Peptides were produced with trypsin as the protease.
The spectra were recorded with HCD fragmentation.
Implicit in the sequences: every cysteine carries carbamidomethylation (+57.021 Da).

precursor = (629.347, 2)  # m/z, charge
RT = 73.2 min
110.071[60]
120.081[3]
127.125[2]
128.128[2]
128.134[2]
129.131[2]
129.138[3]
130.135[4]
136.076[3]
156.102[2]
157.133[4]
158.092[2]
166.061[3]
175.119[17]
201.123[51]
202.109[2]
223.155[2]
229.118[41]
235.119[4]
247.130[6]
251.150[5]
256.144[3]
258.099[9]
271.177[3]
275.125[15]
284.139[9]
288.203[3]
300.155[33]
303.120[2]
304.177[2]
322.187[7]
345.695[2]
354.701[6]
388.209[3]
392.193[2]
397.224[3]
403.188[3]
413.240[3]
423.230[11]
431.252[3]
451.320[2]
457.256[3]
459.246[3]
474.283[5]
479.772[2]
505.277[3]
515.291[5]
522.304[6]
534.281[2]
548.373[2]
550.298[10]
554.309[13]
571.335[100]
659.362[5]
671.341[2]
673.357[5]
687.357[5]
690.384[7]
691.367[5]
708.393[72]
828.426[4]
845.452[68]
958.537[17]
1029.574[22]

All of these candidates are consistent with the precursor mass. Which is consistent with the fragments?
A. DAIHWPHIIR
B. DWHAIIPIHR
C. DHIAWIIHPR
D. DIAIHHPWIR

DIAIHHPWIR, candidate D.

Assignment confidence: confident
Ions assigned: 110.07 -> immonium H, 158.09 -> y1-NH3+, 175.12 -> y1+, 201.12 -> a2+, 223.16 -> internal IH-CO, 229.12 -> b2+, 235.12 -> internal HP, 247.13 -> internal HH-CO, 251.15 -> internal IH, 256.14 -> internal PW-CO, 271.18 -> y2-NH3+, 275.13 -> internal HH, 284.14 -> internal PW, 288.20 -> y2+, 300.16 -> b3+, 322.19 -> internal AIH, 354.70 -> y5++, 388.21 -> internal IHH, 397.22 -> internal PWI, 413.24 -> b4+, 423.23 -> y6++, 457.26 -> y3-NH3+, 459.25 -> internal AIHH, 474.28 -> y3+, 479.77 -> y7++, 515.29 -> y8++, 522.30 -> a5+, 534.28 -> internal HPWI, 550.30 -> b5+, 554.31 -> y4-NH3+, 571.34 -> y4+, 659.36 -> a6+, 687.36 -> b6+, 691.37 -> y5-NH3+, 708.39 -> y5+, 828.43 -> y6-NH3+, 845.45 -> y6+, 958.54 -> y7+, 1029.57 -> y8+